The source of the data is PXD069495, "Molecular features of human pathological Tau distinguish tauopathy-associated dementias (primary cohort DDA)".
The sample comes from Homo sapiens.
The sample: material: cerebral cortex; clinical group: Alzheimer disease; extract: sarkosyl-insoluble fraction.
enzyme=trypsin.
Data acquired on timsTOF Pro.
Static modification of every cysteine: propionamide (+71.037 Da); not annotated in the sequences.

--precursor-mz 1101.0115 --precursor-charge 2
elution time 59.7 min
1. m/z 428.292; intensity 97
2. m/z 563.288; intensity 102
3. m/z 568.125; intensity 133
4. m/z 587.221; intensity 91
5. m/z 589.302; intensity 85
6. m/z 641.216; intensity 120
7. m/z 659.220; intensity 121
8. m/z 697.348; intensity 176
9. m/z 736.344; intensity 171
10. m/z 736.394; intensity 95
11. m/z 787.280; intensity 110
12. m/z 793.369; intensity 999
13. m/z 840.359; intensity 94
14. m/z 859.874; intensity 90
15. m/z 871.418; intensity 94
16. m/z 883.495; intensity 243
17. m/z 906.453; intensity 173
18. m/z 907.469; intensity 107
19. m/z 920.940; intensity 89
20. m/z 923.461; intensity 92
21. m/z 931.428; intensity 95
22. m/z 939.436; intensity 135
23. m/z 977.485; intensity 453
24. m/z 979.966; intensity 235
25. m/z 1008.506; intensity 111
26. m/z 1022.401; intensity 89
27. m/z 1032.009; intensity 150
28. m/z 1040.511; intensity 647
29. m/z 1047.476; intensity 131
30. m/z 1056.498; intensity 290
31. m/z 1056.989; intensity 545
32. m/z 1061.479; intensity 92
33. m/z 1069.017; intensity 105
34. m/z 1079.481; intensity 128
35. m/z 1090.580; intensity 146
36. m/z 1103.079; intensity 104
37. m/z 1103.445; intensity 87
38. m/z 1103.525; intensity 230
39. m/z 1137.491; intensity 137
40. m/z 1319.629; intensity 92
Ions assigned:
* 736.344 = y(7)+
* 793.369 = y(8)+
* 906.453 = y(9)+
* 977.485 = y(10)+
* 1090.580 = y(11)+
* 736.394 = y(15)++
* 659.220 = b(5)+
* 787.280 = b(7)+
* 641.216 = b(5)-H2O+
Match: SFCSM[+31.9898]AGPNLIAIGSSESAQK 40%
Precursor neutral mass: 2200.008 Da